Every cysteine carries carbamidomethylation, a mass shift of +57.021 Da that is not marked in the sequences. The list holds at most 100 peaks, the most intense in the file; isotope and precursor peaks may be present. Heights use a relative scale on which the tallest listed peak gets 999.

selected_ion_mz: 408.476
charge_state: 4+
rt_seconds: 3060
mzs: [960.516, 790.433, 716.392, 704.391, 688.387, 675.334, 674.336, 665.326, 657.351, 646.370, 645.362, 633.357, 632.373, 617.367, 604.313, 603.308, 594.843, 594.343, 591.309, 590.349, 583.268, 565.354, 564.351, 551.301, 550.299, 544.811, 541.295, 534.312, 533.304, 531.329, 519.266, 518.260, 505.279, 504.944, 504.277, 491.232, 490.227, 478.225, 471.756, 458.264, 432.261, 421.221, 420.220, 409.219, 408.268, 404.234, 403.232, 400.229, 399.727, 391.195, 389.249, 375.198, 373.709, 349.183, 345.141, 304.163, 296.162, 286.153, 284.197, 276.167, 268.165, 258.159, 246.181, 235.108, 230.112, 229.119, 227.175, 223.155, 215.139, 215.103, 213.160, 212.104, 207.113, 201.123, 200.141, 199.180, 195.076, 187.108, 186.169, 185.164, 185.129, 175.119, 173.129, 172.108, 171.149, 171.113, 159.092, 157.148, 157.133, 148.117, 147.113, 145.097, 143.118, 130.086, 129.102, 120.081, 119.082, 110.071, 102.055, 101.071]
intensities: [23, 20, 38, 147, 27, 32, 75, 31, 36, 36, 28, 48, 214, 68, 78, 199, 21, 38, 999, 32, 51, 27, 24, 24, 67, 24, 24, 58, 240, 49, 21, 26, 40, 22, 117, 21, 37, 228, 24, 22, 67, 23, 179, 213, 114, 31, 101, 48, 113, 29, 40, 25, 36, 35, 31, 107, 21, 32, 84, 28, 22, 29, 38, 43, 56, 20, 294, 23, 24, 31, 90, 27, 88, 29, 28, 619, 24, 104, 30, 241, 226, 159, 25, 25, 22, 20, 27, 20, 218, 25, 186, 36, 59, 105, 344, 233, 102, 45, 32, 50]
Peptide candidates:
* TQDVVKEGDKVWVK (prob. 99%)
Formula: C73H119N19O23; Calculated mass: 1629.8726 Da
Interpreted peaks: 147.113 y1 +K, 246.181 y2 +V, 432.261 y3 +W, 531.329 y4 +V, 960.516 y8, 544.811 y9++ +K, 594.343 y10++ +V, 230.112 b2 +TQ, 345.141 b3 +D, 129.102 y1-H2O, 130.086 y1-NH3, 471.756 y8-H2O++, 212.104 b2-H2O, 420.220 b8-H2O++, 478.225 b9-NH3++, 591.309 b11-H2O++, 101.071 imm(Q), 102.055 imm(E), 159.092 imm(W), 148.117 y1 isotope, 594.843 y10++ isotope
Further peaks fit a co-eluting peptide: KLSETDFVER (3+), giving 175.119 y1, 304.163 y2, 403.232 y3, 458.264 b4, 550.299 y4, 665.326 y5, 674.336 b6

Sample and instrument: Protease for the digest: trypsin. Fragmentation: HCD; instrument: Orbitrap Exploris 480.